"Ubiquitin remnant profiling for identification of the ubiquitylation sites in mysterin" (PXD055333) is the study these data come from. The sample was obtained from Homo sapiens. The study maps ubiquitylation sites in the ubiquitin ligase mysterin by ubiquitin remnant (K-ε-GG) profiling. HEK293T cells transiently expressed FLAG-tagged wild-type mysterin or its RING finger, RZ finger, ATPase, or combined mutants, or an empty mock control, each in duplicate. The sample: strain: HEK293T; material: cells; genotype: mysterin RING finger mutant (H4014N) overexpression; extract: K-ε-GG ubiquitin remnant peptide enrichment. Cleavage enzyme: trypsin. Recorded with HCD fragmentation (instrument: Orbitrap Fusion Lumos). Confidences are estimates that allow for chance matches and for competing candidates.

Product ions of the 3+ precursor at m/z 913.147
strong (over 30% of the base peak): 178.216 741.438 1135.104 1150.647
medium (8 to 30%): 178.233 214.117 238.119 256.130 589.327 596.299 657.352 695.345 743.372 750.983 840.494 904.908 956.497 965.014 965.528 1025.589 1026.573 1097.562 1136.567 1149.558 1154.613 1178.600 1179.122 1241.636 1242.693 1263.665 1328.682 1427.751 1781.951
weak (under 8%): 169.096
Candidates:
#1 VNPASPSGVFPASVVSSEGQVPNLK[GG]R: fairly high
Share of listed intensity explained: 51%; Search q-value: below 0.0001; Source protein: tRNA wybutosine-synthesizing protein 4 (LCMT2, O60294); Protein's organism: Homo sapiens; Observed mass: 2736.419 Da; Stretches of unproven order: V1-N2, P3-A4, P6-V9, P11-V14, G19-Q20, P22-R26
Peak assignments:
| m/z | ion |
|---|---|
| 169.10 | internal PA |
| 214.12 | b(2) |
| 238.12 | internal PAS-H2O |
| 256.13 | internal PAS |
| 741.44 | y(5) |
| 840.49 | y(6) |
| 956.50 | b(10) |
| 965.01 | y(17)²⁺ |
| 1025.59 | y(8) |
| 1135.10 | y(21)²⁺ |
| 1154.61 | y(9) |
| 1178.60 | y(22)²⁺ |
| 1241.64 | y(10) |
| 1328.68 | y(11) |
| 1427.75 | y(12) |
| 1781.95 | y(16) |